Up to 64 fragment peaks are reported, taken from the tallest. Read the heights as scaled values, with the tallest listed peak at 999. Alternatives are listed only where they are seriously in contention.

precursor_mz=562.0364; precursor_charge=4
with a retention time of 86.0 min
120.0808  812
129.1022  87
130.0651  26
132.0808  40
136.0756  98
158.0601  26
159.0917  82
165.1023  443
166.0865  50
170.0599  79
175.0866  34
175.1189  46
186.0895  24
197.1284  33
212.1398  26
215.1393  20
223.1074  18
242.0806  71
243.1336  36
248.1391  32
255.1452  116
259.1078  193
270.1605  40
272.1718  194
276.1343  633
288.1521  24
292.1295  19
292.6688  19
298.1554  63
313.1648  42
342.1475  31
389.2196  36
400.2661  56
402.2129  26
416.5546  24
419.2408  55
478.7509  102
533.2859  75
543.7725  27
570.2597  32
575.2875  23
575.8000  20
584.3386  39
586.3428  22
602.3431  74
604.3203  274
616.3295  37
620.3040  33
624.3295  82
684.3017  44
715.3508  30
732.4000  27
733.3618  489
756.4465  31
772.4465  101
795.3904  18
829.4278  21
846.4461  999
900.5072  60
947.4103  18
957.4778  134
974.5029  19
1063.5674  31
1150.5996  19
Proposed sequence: WKPPM[Oxidation]IDNPSYQGIW[Oxidation]KPR 0.60
Fragment ions:
272.1718  y2
255.1452  b4²⁺
772.4465  y6
136.0756  Imm-Y
624.3295  y10²⁺
159.0917  Imm-W
602.3431  y4
298.1554  b2-NH3
900.5072  y7
400.2661  y3
175.1189  y1
1063.5674  y8
416.5546  y10³⁺
575.8000  y9²⁺
1150.5996  y9

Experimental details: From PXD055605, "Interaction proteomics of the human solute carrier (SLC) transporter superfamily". Taxonomy: Homo sapiens. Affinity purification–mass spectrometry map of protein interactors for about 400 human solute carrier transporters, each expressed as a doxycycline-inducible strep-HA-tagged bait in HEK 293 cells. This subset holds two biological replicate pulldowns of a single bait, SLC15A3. Doxycycline-induced (1 µg/mL, 24 h) tagged SLC in HEK 293 cells; NP-40 lysis, StrepTactin pulldown, SDS elution, SP3 trypsin/Lys-C digestion, C18 stage-tip; label-free nano-LC-MS/MS on Q Exactive with 50 cm C18 column. Conditions of this sample: strain: HEK 293 Jump In T-REx; material: cells; genotype: overexpression of strep-HA-tagged SLC15A3; treatment: doxycycline induction; dose: 1 µg/mL doxycycline; time: 24 h induction; medium: high-glucose DMEM with 10% FBS; extract: StrepTactin affinity purification. Digest: trypsin. These are HCD spectra acquired on Q Exactive.